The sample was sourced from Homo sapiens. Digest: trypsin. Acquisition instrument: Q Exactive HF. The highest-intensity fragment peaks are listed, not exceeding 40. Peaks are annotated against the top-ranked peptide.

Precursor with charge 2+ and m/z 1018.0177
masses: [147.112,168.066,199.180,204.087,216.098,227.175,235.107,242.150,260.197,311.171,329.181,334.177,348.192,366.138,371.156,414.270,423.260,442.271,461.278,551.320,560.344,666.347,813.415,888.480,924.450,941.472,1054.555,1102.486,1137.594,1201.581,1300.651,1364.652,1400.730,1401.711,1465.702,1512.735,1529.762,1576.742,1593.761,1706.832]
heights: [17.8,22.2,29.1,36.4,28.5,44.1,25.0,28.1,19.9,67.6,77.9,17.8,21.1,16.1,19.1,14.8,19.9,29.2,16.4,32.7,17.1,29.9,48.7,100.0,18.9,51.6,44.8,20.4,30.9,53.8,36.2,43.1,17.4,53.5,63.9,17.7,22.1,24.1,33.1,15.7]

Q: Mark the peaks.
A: 147.11 y1 +K; 260.20 y2 +I; 423.26 y3 +Y; 551.32 y4 +Q; 666.35 y5 +D; 813.42 y6 +F; 941.47 y7 +Q; 1054.56 y8 +I; 1201.58 y9 +M[+15.9949]; 1364.65 y10 +Y; 1465.70 y11 +T; 1593.76 y12 +Q; 1706.83 y13 +L; 329.18 b3 +LSQ; 442.27 b4 +L; 924.45 y7-17; 1137.59 y9-64; 1300.65 y10-64; 1401.71 y11-64; 1529.76 y12-64; 1576.74 y12-17; 311.17 b3-18; 414.27 a4; 216.10 int SQ; 242.15 int QL

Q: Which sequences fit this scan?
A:
1. LSQLQTYM[+15.9949]IQFDQYIK | 0.99

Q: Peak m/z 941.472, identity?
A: The ion y7 accounts for m/z 941.472: the last 7 residues (QFDQYIK), charge 1+.

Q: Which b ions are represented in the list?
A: b3 and b4.

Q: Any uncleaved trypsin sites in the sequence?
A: Missed sites: 0.

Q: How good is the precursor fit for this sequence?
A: The theoretical value, m/z 1018.0139, yields a relative error of +3.7 ppm.